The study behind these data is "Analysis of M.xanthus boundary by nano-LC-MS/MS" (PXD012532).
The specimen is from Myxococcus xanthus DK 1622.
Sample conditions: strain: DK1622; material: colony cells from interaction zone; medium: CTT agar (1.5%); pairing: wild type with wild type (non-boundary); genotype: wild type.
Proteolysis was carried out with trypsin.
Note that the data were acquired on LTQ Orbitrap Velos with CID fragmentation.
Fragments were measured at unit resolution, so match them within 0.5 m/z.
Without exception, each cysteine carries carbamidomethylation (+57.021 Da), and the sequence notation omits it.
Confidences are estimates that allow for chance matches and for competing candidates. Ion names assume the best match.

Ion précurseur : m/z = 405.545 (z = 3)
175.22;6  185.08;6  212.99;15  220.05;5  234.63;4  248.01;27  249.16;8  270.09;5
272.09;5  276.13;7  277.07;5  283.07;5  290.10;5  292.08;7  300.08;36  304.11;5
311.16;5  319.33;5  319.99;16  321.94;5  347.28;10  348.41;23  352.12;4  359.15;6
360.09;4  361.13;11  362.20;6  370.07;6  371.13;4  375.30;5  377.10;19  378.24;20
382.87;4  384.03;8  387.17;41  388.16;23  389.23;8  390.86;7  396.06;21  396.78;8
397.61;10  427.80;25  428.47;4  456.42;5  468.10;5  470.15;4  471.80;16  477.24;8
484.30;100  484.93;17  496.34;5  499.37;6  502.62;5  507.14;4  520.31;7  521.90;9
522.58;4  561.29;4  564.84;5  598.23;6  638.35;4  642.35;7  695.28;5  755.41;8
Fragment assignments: {"220.05": "a2", "248.01": "b2", "361.13": "b3", "378.24": "y7^2", "427.80": "y8^2", "484.30": "y9^2", "642.35": "y6", "755.41": "y7"}
Leading candidate: SCIVLGHVSDK
Estimated confidence: near certain, 98%
Could also be: none in contention
PTMs: only the fixed ones
Chemical formula: C51H87N15O17S
Cleavages seen: 4 of 10
Species: Myxococcus xanthus
Residues whose order the peaks leave open: S1-C2, G6-K11